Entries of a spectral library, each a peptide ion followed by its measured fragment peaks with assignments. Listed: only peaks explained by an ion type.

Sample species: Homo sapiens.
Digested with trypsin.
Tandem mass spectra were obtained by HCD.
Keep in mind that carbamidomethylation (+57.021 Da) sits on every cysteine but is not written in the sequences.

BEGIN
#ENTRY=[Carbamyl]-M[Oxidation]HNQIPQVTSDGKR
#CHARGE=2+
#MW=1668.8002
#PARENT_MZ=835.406
m/z (Th), Int., assignment
175.118, 8, y1
243.108, 3, internal NQ
252.108, 6, internal HN
264.108, 4, b2-CH4SO
328.106, 7, b2
360.234, 25, y3
378.151, 4, b3-CH4SO
380.166, 6, internal HNQ
414.154, 2, a3
425.122, 4, b3-NH3
442.148, 9, b3
493.250, 7, internal HNQI
494.261, 2, y9²⁺
506.208, 10, b4-CH4SO
542.211, 2, a4
553.180, 10, b4-NH3
562.292, 3, y5
570.207, 19, b4
619.292, 6, b5-CH4SO
628.292, 2, internal PQVTSD
655.296, 3, a5
663.339, 6, y6
666.264, 4, b5-NH3
683.290, 8, b5
731.871, 2, y13-NH3²⁺
740.383, 6, y13²⁺
762.410, 3, y7
803.406, 3, precursor-CH4SO²⁺
826.887, 2, precursor-NH3²⁺
890.467, 2, y8
969.507, 4, y9-H2O
970.495, 6, y9-NH3
987.518, 100, y9
1100.604, 12, y10
1211.630, 4, y11-NH3
1228.660, 8, y11
1325.686, 2, y12-NH3
1342.704, 11, y12
END
ID confidence: 0.99

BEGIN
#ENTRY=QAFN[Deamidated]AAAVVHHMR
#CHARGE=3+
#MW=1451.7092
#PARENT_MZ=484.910
m/z (Th), Int., assignment
110.072, 21, imm H
120.081, 100, imm F
143.082, 7, internal AA
172.108, 11, a2
175.119, 19, y1
182.092, 11, b2-H2O
183.077, 8, b2-NH3
200.103, 9, b2
214.118, 10, internal AAA
235.107, 9, internal FN[Deamidated]-CO
258.108, 9, internal N[Deamidated]AA
263.102, 17, internal FN[Deamidated]
290.642, 29, y4²⁺
306.160, 14, y2
329.148, 11, internal N[Deamidated]AAA
330.146, 9, b3-NH3
334.140, 13, internal AFN[Deamidated]
340.178, 16, y5²⁺
389.709, 11, y6²⁺
425.227, 24, y7²⁺
443.218, 45, y3
445.172, 11, b4-NH3
460.748, 22, y8²⁺
478.908, 35, precursor-H2O³⁺
496.265, 35, y9²⁺
515.225, 11, b5-H2O
553.779, 28, y10²⁺
580.278, 64, y4
586.264, 17, b6-H2O
627.311, 16, y11²⁺
657.299, 25, b7-H2O
679.345, 54, y5
756.366, 16, b8-H2O
778.416, 24, y6
849.453, 20, y7
920.488, 12, y8
END
ID confidence: 0.99

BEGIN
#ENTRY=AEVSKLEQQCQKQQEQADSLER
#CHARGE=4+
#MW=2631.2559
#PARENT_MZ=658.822
m/z (Th), Int., assignment
101.071, 18, imm Q
102.055, 36, imm E
173.092, 99, a2
175.119, 18, y1
201.087, 100, b2
201.123, 4, internal SL
216.134, 13, internal SK
240.098, 7, internal EQ-H2O
258.108, 4, internal EQ
289.096, 4, internal QC
300.155, 7, b3
304.161, 9, y2
315.202, 4, internal VSK
400.698, 7, y7-H2O²⁺
417.245, 7, y3
428.286, 6, internal VSKL
504.277, 37, y4
619.304, 39, y5
666.331, 6, y11²⁺
690.341, 43, y6
721.850, 5, y12-NH3²⁺
749.364, 8, y18³⁺
757.409, 6, b7
778.375, 18, y19³⁺
800.386, 8, y7-H2O
801.372, 8, y7-NH3
810.374, 9, y13²⁺
811.398, 32, y20³⁺
818.399, 22, y7
843.417, 6, b14²⁺
865.893, 7, y14-NH3²⁺
885.469, 4, b8
907.939, 7, b15²⁺
929.427, 4, y8-H2O
929.923, 5, y15-NH3²⁺
947.441, 8, y8
1002.954, 6, y16²⁺
1059.492, 6, y17²⁺
1075.499, 7, y9
1203.560, 4, y10
END
ID confidence: 0.99

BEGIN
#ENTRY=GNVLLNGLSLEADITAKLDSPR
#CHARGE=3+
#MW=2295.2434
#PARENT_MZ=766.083
m/z (Th), Int., assignment
155.045, 21, b2-NH3
172.072, 100, b2
173.130, 10, internal LS-CO
175.120, 11, y1
185.164, 6, internal VL-CO
199.181, 6, internal LL-CO
201.123, 5, internal LS
213.159, 4, internal VL
227.176, 3, internal LL
243.145, 18, a3
271.140, 65, b3
272.170, 6, y2
285.156, 20, y5-H2O²⁺
356.228, 6, a4
359.203, 45, y3
384.225, 7, b4
398.238, 5, internal LLNG
474.229, 12, y4
480.279, 6, b5-NH3
497.312, 3, b5
500.797, 4, y9²⁺
587.314, 31, y5
593.827, 7, y11²⁺
715.405, 17, y6
758.401, 18, y14²⁺
758.907, 26, y14²⁺ M+1
786.450, 12, y7
843.455, 22, y16²⁺
887.491, 32, y8
900.480, 20, y17²⁺
957.016, 19, y18²⁺
1000.585, 16, y9
1013.568, 5, y19²⁺
1115.604, 20, y10
1186.650, 27, y11
1297.660, 7, y12-H2O
1315.693, 21, y12
1515.812, 7, y14
END
ID confidence: 0.90